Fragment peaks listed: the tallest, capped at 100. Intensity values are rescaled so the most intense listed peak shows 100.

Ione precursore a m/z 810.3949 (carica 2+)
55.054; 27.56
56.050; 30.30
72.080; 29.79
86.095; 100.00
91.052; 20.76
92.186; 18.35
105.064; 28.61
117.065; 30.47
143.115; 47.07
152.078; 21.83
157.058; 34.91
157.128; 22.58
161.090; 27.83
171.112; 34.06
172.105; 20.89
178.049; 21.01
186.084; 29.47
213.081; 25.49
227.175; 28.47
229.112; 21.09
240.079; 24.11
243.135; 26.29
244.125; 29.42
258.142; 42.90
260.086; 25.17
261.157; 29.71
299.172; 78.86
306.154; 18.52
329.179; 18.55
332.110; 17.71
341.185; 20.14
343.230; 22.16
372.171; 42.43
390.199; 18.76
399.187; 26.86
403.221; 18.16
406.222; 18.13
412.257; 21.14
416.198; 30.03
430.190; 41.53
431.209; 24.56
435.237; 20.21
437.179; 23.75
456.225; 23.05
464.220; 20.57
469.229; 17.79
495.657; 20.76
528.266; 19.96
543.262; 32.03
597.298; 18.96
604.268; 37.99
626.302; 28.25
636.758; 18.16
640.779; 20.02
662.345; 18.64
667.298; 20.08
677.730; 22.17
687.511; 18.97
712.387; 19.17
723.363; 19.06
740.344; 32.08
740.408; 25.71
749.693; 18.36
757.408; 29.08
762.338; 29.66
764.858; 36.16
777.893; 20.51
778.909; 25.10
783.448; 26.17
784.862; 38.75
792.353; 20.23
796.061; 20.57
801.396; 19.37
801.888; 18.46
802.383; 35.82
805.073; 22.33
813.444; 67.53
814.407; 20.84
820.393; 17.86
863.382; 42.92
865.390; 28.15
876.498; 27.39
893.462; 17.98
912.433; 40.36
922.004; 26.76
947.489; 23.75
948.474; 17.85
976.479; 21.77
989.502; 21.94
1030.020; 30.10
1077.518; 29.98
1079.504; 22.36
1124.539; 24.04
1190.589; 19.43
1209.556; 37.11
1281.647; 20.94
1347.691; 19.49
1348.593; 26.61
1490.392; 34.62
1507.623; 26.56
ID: GISGDITLTSASHTM(+15.99)I - strong, 95%
Modifications: oxidation on M15
Molecular formula: C67H114N18O26S
Explained intensity: 21%
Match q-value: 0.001
Residues the ladder does not order: G1-I2, G4-D5, S10-A11, S12-I16
Identified fragments:
m/z 604.268: y5+
m/z 762.338: y7+
m/z 863.382: y8+
m/z 976.479: y9+
m/z 1077.518: y10+
m/z 1190.589: y11+
m/z 171.112: b2+
m/z 258.142: b3+
m/z 430.190: b5+
m/z 543.262: b6+
m/z 757.408: b8+
m/z 626.302: b7-H2O+
m/z 143.115: a2+
m/z 801.396: prec-H2O++
m/z 801.888: prec-NH3++
m/z 86.095: imm. L/I

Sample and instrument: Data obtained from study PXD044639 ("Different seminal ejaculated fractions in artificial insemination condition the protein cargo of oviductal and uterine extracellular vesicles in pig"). The sample was sourced from Sus scrofa domesticus. Sows were inseminated with one of three cumulative boar ejaculate fractions (F1 sperm-rich fraction; F2 F1 plus intermediate fraction; F3 F2 plus post-sperm-rich fraction) or left non-inseminated as controls, with five sows per group. Six days later, extracellular vesicles were isolated from oviductal and uterine flushings and their protein cargo was profiled. These runs appear to be oviductal samples, with the four groups coded A–D. Conditions of this sample: strain: Large White x Landrace crossbred sows; time: day 6 after onset of estrus or insemination; method: Agilent 6550 Q-TOF, reversed-phase C18, positive ESI, auto MS/MS. Proteins were digested with trypsin. Ion dissociation was performed by CID.